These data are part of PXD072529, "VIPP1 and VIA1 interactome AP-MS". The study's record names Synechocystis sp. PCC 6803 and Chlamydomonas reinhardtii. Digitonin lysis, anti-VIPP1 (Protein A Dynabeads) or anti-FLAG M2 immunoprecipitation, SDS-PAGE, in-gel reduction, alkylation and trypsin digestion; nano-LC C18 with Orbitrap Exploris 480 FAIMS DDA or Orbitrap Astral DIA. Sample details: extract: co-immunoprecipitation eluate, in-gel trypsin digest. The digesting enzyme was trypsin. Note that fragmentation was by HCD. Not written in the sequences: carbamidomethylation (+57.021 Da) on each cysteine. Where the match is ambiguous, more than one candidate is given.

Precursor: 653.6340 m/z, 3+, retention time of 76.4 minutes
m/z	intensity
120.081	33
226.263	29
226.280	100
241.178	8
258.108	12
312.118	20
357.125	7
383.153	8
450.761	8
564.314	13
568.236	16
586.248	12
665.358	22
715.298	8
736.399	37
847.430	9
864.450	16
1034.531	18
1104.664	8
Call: QEAAADFQSM[+15.9949]QATFLER [fairly confident]
Modifications: oxidation on M10; Molecular formula: C83H127N23O30S; Theoretical neutral mass: 1957.8840 Da; Precursor mass error: -1.9 ppm; Explained intensity: 58%; Backbone bonds with an ion: 6 of 16; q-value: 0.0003; Source protein: Rubisco LSMT substrate-binding domain-containing protein (CHLRE_09g388500v5, A0A2K3DDP1); Observed mass: 1957.880 Da
What each peak is: 120.081 immonium F | 258.108 b2 | 312.118 b3-17 | 383.153 b4-17 | 564.314 y4 | 568.236 b6-18 | 586.248 b6 | 665.358 y5 | 715.298 b7-18 | 736.399 y6 | 847.430 y7-17 | 864.450 y7 | 1034.531 y9-64